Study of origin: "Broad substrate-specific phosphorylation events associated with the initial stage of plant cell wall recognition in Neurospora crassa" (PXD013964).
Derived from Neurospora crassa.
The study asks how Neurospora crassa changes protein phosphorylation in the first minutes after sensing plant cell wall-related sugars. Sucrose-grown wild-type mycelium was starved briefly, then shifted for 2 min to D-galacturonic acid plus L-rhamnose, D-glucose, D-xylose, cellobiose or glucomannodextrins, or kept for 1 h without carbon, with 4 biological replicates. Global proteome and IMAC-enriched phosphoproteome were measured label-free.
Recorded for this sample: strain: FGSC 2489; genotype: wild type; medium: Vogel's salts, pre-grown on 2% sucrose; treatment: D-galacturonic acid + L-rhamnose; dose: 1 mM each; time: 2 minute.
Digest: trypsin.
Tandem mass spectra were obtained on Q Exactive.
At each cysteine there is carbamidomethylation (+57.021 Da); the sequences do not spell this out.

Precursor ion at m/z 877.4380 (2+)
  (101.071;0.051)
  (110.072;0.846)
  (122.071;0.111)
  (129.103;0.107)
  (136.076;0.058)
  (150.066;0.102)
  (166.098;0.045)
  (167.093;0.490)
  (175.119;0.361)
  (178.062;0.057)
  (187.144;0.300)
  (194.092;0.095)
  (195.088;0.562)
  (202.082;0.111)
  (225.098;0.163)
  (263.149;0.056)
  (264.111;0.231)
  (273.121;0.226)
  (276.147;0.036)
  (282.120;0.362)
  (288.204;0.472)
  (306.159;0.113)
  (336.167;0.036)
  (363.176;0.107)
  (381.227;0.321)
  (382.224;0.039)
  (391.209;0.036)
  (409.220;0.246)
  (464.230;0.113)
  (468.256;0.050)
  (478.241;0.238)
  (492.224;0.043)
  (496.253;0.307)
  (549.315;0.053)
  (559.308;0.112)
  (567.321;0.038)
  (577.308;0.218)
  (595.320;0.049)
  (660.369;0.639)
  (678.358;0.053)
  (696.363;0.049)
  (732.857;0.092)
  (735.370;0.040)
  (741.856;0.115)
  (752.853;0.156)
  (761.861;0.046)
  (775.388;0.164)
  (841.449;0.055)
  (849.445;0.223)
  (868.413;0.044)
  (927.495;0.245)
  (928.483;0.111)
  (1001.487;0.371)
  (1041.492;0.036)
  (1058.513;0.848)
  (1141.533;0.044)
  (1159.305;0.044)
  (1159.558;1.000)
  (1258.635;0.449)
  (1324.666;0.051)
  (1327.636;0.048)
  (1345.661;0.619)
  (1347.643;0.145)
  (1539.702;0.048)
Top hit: TIGHSVTGPEDTAAELR, confident
Elemental formula: C73H120N22O28
Mass error: -1.6 ppm
Explained intensity: 78%
Bonds covered: 10 of 16
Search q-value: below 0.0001
Organism: Neurospora crassa
Assignments:
  175.119 y1
  288.204 y2
  660.369 y6
  775.388 y7
  1001.487 y9
  1058.513 y10
  1159.558 y11
  1258.635 y12
  1345.661 y13
  741.856 y14 2+
  409.220 b4
  496.253 b5
  595.320 b6
  696.363 b7
  1041.492 y10-NH3
  1327.636 y13-H2O
  732.857 y14-H2O 2+
  761.861 y15-NH3 2+
  391.209 b4-H2O
  478.241 b5-H2O
  577.308 b6-H2O
  678.358 b7-H2O
  735.370 b8-H2O
  187.144 a2
  381.227 a4
  468.256 a5
  567.321 a6
  167.093 internal GH-CO
  195.088 internal GH
  225.098 internal HS
  264.111 internal GHS-H2O
  282.120 internal GHS
  110.072 imm H